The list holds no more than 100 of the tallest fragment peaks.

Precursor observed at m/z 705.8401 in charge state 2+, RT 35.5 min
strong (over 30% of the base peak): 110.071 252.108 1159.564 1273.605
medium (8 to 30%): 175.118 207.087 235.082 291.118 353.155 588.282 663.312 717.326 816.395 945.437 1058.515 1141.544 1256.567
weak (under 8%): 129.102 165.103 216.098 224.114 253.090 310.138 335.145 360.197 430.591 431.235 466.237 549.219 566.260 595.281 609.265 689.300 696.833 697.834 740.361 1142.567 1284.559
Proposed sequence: HNTLEVENNNAR
Confidence in the match: 0.99
Alternatives: none found
Calculated monoisotopic mass: 1409.6648 Da
Mass error: +0.6 ppm
Cleavages seen: 9 of 11
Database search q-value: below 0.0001
Protein match: Alpha-factor-transporting ATPase (STE6, P12866)
Location: 1023-1034
Species: Saccharomyces cerevisiae
Observed mass: 1409.666 Da
Residues the ladder does not order: N10-A11
Explained peaks:
m/z 110.07: imm(H)
m/z 175.12: y1
m/z 216.10: int(NT)
m/z 224.11: a2
m/z 235.08: b2-17
m/z 252.11: b2
m/z 335.15: b3-18
m/z 353.16: b3
m/z 360.20: y3
m/z 466.24: b4
m/z 588.28: y5
m/z 595.28: b5
m/z 696.83: prec-18^2+
m/z 717.33: y6
m/z 816.40: y7
m/z 945.44: y8
m/z 1058.52: y9
m/z 1141.54: y10-18
m/z 1159.56: y10
m/z 1256.57: y11-17
m/z 1273.61: y11

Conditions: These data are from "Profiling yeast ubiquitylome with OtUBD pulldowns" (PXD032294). The sample is from Saccharomyces cerevisiae. Sample details: material: whole cell lysate, affinity pulldown eluate; medium: YPD; time: mid-exponential phase. The enzyme used for digestion was trypsin. The measurements were made on Q Exactive.